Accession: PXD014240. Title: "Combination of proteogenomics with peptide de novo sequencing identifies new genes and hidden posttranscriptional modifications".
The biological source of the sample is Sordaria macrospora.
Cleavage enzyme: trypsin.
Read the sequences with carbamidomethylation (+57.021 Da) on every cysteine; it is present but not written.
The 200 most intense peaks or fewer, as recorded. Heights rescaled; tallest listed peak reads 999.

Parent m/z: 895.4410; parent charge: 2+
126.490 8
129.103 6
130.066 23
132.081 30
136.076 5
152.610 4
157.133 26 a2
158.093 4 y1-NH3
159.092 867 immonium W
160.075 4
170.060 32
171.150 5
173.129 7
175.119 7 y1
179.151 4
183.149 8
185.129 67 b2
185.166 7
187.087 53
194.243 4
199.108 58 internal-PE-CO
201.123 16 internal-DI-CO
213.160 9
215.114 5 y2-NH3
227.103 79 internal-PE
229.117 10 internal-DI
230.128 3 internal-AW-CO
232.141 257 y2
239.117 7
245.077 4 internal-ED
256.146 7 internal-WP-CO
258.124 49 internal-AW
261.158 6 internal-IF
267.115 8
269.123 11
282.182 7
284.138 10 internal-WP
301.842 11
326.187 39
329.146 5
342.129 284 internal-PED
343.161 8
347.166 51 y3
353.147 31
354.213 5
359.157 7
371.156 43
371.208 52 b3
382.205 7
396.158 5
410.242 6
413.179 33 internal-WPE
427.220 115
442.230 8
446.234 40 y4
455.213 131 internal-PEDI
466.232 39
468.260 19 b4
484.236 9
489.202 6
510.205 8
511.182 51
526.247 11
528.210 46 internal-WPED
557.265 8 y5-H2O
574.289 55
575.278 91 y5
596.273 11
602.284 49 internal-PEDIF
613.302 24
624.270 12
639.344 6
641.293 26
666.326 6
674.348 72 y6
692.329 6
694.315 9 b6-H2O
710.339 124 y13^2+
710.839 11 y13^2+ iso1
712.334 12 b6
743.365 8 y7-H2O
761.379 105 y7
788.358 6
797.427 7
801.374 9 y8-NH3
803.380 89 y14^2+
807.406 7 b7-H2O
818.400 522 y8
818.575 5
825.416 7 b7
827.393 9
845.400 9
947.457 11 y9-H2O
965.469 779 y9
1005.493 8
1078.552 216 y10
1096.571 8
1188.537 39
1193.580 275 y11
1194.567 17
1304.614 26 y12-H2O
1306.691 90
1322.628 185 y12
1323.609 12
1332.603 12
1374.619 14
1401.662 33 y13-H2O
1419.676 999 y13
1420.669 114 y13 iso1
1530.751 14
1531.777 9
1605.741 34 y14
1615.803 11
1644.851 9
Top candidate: IAWPEDIFGSVEVDGR (0.99)
Chemical formula: C81H120N20O26
Explained intensity: 85%
Cleavages seen: 14 of 15
Organism: Sordaria macrospora